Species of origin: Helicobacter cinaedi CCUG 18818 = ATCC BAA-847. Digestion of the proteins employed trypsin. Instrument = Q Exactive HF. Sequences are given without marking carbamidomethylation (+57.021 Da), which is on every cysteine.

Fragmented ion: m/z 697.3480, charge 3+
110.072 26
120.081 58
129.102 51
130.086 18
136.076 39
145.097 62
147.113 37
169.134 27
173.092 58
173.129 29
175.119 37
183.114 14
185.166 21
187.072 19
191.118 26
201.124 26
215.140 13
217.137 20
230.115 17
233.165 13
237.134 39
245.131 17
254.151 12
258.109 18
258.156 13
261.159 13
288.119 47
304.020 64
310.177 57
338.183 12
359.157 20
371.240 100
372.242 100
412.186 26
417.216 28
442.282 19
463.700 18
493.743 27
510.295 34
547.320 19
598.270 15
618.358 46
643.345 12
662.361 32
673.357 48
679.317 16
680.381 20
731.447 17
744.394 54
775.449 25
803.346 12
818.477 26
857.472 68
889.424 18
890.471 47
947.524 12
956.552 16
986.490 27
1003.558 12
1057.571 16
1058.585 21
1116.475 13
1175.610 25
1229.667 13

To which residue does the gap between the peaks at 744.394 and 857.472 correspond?
Here the gap is 113.078, a match for leucine or isoleucine (L/I) with its residue mass of 113.084.

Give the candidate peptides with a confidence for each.
TADAAGDGTTTATVLAYSIYK - 99%

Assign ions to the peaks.
147.113 is y1, 310.177 is y2, 510.295 is y4, 673.357 is y5, 744.394 is y6, 857.472 is y7, 956.552 is y8, 1229.667 is y11, 173.092 is b2, 288.119 is b3, 359.157 is b4, 129.102 is y1-H2O, 130.086 is y1-NH3, 986.490 is y20-NH3^2, 412.186 is b5-H2O, 1116.475 is b13-H2O, 145.097 is a2, 258.109 is internal-ADA, 136.076 is immonium Y

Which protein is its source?
Chaperonin GroEL (groEL, A0AAI8QI73), residues 80 to 100.

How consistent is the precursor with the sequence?
The expected m/z is 697.3478, making the error +0.3 ppm.

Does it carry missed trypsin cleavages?
No, none.

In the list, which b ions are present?
b2, b3 and b4.